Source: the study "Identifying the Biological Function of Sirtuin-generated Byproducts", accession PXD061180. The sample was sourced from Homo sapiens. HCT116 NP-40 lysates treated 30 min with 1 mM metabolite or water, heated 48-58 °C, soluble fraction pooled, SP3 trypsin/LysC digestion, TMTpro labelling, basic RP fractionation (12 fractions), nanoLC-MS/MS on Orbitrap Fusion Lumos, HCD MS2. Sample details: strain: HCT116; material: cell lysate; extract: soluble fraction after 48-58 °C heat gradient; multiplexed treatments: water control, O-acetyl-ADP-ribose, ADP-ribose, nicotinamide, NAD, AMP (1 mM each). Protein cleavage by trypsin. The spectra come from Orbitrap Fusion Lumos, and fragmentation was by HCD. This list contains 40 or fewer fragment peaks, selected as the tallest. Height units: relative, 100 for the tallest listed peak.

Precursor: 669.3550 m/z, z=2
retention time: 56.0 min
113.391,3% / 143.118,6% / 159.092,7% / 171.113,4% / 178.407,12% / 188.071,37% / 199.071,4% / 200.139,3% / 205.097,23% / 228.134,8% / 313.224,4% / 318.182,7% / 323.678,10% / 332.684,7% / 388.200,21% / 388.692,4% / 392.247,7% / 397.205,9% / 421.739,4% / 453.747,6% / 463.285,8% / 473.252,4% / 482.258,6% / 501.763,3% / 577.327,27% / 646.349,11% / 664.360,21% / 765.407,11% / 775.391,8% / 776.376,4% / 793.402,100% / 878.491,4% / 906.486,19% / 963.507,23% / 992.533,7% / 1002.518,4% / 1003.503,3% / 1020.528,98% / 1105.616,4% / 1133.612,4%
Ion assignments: {"y1+": 205.10, "y2+": 318.18, "b1+": 392.25, "b2+": 463.29, "b3+": 577.33, "b4+": 664.36, "b5+": 793.40, "b6+": 906.49, "b7+": 963.51, "b8+": 1020.53, "b9+": 1133.61, "b4-H2O+": 646.35, "b5-H2O+": 775.39, "b5-NH3+": 776.38, "b8-H2O+": 1002.52, "b8-NH3+": 1003.50, "a5+": 765.41, "a6+": 878.49, "a8+": 992.53, "a9+": 1105.62, "int(LG-CO)": 143.12, "int(LG)": 171.11, "int(LGG)": 228.13, "Imm-W": 159.09}
Proposed sequence: [+304.2071]-SANSELGGIW
Confidence: secure
Formula: C53[13C]7H93N13[15N]2O19; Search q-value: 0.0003; Taxon: Homo sapiens; Observed mass: 1336.695 Da; Cleavage: one end was not made by the enzyme; Order taken from the database: none